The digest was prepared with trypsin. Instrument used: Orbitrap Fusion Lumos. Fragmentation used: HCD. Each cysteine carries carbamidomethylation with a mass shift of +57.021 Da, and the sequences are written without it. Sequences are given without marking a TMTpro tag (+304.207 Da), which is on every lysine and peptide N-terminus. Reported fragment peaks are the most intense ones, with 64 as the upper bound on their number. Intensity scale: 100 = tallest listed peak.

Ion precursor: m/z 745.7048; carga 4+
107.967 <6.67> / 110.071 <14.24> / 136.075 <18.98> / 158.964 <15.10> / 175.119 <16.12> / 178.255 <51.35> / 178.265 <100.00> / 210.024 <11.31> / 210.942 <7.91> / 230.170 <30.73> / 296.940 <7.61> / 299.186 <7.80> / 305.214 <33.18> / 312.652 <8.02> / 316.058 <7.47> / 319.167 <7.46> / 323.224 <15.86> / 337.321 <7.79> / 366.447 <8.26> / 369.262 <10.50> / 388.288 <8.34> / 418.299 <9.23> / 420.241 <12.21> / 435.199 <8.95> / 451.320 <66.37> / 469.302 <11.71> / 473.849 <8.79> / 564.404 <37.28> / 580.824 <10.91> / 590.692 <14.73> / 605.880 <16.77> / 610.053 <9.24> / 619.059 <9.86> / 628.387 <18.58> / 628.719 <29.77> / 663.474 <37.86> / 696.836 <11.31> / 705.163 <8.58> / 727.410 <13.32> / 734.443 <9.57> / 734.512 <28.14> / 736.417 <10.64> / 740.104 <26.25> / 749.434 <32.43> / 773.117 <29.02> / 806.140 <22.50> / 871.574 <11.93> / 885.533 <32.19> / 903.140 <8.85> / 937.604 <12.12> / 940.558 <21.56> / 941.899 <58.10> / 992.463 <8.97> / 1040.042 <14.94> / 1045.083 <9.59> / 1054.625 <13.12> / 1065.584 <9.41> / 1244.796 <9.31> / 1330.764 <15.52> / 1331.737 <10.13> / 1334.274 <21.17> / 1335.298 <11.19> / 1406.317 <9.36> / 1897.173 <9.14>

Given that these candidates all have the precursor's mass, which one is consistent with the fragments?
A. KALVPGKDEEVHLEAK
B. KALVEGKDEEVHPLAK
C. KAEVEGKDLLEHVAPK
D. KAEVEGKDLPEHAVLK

KAEVEGKDLPEHAVLK, labeled D. For the b and y ions, the match counts are 3 for A, 3 for B, 8 for C and 15 for D.

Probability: 99%
Peaks accounted for:
m/z 451.32: y1
m/z 564.40: y2
m/z 663.47: y3
m/z 734.51: y4
m/z 871.57: y5
m/z 605.88: y8++
m/z 369.26: b1++
m/z 937.60: b3
m/z 469.30: b3++
m/z 885.53: b8++
m/z 590.69: b8+++
m/z 628.39: b9+++
m/z 749.43: b12+++
m/z 773.12: b13+++
m/z 806.14: b14+++
m/z 435.20: internal-PEHA
m/z 110.07: imm H
m/z 305.21: tag ion
m/z 628.72: b9+++ isotope